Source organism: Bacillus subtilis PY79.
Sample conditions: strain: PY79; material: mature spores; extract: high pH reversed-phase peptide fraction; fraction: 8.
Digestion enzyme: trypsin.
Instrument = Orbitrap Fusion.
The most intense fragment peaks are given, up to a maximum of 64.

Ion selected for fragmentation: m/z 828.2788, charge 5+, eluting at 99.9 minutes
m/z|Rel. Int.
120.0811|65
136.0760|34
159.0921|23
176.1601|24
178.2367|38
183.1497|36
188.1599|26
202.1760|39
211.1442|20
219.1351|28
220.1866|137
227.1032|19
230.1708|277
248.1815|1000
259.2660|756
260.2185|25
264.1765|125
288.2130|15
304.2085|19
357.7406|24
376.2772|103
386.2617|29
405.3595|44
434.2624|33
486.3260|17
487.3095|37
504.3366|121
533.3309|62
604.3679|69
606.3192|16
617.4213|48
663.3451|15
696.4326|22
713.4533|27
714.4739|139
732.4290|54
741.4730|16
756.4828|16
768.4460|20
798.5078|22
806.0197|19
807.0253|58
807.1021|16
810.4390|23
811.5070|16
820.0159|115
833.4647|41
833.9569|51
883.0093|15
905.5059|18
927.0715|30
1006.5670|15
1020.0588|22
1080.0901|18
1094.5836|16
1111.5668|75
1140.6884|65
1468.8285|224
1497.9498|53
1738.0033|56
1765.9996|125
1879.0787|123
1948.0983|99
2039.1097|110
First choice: (+229.16)-GFVAQTYDK(+229.16)PTVLC(+57.02)FVNQLK(+229.16)PESLPLQK(+229.16)
Est. probability: 0.99
Other candidates: none in contention
Modifications: a TMT 6/10/11-plex tag on the N-terminus, a TMT 6/10/11-plex tag on K9, carbamidomethylation on C14, a TMT 6/10/11-plex tag on K20 and a TMT 6/10/11-plex tag on K28 | Molecular formula: C180[13C]16H314N40[15N]4O50S | Error: +1.4 ppm | Explained intensity: 40% | Cleavages seen: 17 of 27 | From protein: Aminodeoxychorismate lyase (pabC, P28821) | Protein's organism: Bacillus subtilis | Stretches of unproven order: G1-F2, T6-D8, P10-V12, F15-V16, N17-Q18, P21-L24
Assigned peaks: {"y1": 376.2772, "y2": 504.3366, "y3": 617.4213, "y4": 714.4739, "y4++": 357.7406, "y8": 1140.6884, "y9": 1497.9498, "y10++": 806.0197, "y12++": 927.0715, "b2": 434.2624, "b3": 533.3309, "b4": 604.3679, "b5": 732.4290, "b8": 1111.5668, "b9": 1468.8285, "b12": 1765.9996, "b13": 1879.0787, "b14": 2039.1097, "b14++": 1020.0588, "y2-H2O": 486.3260, "y2-NH3": 487.3095, "a12": 1738.0033, "int NQLK(+229.16)": 713.4533, "immonium F": 120.0811, "immonium Y": 136.0760, "tag ion": 230.1708}